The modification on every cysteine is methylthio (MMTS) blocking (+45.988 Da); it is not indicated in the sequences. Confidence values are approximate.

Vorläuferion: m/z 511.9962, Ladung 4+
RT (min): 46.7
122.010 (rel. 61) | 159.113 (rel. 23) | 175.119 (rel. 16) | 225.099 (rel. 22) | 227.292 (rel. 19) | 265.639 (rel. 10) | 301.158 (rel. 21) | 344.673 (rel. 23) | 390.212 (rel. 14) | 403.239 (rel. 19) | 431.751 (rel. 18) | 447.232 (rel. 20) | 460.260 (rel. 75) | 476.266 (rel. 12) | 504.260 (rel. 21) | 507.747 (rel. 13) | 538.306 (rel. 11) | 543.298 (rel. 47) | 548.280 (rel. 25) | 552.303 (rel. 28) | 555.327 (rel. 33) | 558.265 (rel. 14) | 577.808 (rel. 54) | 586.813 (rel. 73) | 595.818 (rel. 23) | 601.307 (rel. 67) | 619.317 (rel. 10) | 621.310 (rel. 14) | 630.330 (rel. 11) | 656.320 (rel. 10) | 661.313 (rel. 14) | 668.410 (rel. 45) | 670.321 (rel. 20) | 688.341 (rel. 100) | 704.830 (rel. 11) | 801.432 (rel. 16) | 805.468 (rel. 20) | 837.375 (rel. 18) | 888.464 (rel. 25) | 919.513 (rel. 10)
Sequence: RVLGQ[Deamidated]LHGGPSSCSATGTNR [fairly high, 90%]
Monoisotopic mass: 2043.9578 Da
Protein: Protease 1 (P15636)
Position in protein: 409-428
Species: Achromobacter lyticus
Precursor neutral mass: 2043.956 Da
Peak labels: y1 175.119; y5-H2O 2+ 265.639; y6-H2O 2+ 301.158; y7-H2O 2+ 344.673; y3 390.212; b7 2+ 403.239; b8 2+ 431.751; y4 447.232; b9 2+ 460.260; precursor-NH3 4+ 507.747; b11-H2O 2+ 543.298; y5 548.280; b11 2+ 552.303; b5 555.327; b12-H2O 2+ 586.813; b12 2+ 595.818; y6-H2O 601.307; y6 619.317; b13-H2O 2+ 661.313; b6 668.410; b13 2+ 670.321; y7-H2O 688.341; b14-H2O 2+ 704.830; b7 805.468; b9 919.513

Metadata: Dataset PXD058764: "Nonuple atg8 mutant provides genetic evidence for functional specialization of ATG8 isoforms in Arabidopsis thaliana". The analysed material came from Arabidopsis thaliana. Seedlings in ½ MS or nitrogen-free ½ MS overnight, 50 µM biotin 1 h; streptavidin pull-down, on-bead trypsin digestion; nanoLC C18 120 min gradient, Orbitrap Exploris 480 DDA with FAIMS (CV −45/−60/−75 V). Experimental condition: strain: Col-0; material: seedlings, 7-day-old; extract: streptavidin pull-down of biotinylated proteins, on-bead trypsin digest. Proteins were subjected to digestion with trypsin. MS instrument: Orbitrap Exploris 480 | fragmentation: HCD.